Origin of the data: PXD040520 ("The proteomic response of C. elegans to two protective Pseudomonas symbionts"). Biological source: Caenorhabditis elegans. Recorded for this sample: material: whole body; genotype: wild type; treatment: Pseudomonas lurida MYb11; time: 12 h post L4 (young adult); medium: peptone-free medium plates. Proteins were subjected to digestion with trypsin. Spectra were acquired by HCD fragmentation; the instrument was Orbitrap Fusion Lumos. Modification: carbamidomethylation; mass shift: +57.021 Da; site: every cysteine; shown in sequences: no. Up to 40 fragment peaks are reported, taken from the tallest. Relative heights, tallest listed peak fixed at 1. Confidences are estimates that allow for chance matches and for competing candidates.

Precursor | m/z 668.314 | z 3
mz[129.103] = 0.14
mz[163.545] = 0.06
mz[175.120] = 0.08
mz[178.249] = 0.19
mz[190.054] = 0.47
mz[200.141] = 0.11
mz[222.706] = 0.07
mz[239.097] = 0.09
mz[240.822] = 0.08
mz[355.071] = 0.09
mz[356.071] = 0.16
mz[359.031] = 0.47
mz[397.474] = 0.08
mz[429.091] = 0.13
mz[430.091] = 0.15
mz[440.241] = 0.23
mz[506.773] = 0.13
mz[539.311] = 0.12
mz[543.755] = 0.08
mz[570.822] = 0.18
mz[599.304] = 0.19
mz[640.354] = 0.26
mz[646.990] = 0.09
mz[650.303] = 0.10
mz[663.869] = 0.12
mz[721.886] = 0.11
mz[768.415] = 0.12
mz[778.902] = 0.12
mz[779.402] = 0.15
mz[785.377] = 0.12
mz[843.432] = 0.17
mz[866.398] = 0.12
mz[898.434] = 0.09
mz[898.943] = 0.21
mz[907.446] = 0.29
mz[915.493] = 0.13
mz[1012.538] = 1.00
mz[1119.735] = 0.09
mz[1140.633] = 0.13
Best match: [+42.0106]-M[+15.9949]QEDDSVKPFQTVGAHR
Assignment confidence: near certain, 99%
Also possible: n/a
Theoretical neutral mass: 2001.9214 Da
Explained intensity: 61%
Backbone bonds with an ion: 12 of 16
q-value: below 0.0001
Species: Caenorhabditis elegans
Matched peaks:
mz[129.103] = 0.14 "none"
mz[163.545] = 0.06 "none"
mz[175.120] = 0.08 "y1"
mz[178.249] = 0.19 "none"
mz[190.054] = 0.47 "b1"
mz[200.141] = 0.11 "none"
mz[222.706] = 0.07 "none"
mz[239.097] = 0.09 "none"
mz[240.822] = 0.08 "none"
mz[355.071] = 0.09 "none"
mz[356.071] = 0.16 "none"
mz[359.031] = 0.47 "none"
mz[397.474] = 0.08 "none"
mz[429.091] = 0.13 "none"
mz[430.091] = 0.15 "none"
mz[440.241] = 0.23 "y4"
mz[506.773] = 0.13 "y9(2+)"
mz[539.311] = 0.12 "y5"
mz[543.755] = 0.08 "none"
mz[570.822] = 0.18 "y10(2+)"
mz[599.304] = 0.19 "none"
mz[640.354] = 0.26 "y6"
mz[646.990] = 0.09 "precursor-64(3+)"
mz[650.303] = 0.10 "none"
mz[663.869] = 0.12 "y12(2+)"
mz[721.886] = 0.11 "none"
mz[768.415] = 0.12 "y7"
mz[778.902] = 0.12 "y14(2+)"
mz[779.402] = 0.15 "y14(2+)+i"
mz[785.377] = 0.12 "none"
mz[843.432] = 0.17 "y15(2+)"
mz[866.398] = 0.12 "none"
mz[898.434] = 0.09 "y16-18(2+)"
mz[898.943] = 0.21 "y16-17(2+)"
mz[907.446] = 0.29 "y16(2+)"
mz[915.493] = 0.13 "y8"
mz[1012.538] = 1.00 "y9"
mz[1119.735] = 0.09 "none"
mz[1140.633] = 0.13 "y10"